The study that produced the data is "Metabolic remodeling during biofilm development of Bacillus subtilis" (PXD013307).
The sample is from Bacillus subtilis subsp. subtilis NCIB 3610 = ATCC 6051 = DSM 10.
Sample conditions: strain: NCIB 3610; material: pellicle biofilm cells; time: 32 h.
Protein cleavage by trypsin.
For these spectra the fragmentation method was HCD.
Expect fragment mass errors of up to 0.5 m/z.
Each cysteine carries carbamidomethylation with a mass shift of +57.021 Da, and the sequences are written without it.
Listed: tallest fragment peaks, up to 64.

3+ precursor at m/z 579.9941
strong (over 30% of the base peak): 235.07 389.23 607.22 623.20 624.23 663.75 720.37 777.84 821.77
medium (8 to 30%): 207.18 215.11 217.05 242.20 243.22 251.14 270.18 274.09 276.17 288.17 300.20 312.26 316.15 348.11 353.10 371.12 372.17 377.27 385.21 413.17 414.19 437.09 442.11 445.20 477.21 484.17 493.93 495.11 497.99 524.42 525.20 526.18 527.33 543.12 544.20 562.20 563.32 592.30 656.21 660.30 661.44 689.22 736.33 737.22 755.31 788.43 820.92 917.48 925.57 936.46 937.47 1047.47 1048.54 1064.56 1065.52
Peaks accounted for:
288.17	y2 +IR
385.21	y3 +P
493.93	y8^2
607.22	y10^2 +PE
663.75	y11^2 +I
720.37	y12^2 +L
777.84	y13^2 +D
820.92	y14^2 +S
300.20	b3 +PSD
413.17	b4 +L
526.18	b5 +I
623.20	b6 +P
270.18	y2-H2O
624.23	b6 M+1
Best hit: PSDLIPELQGRFPIR (0.99)
Elemental formula: C79H128N22O22
Precursor mass error: +1.8 ppm
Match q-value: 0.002
Neutral mass: 1736.960 Da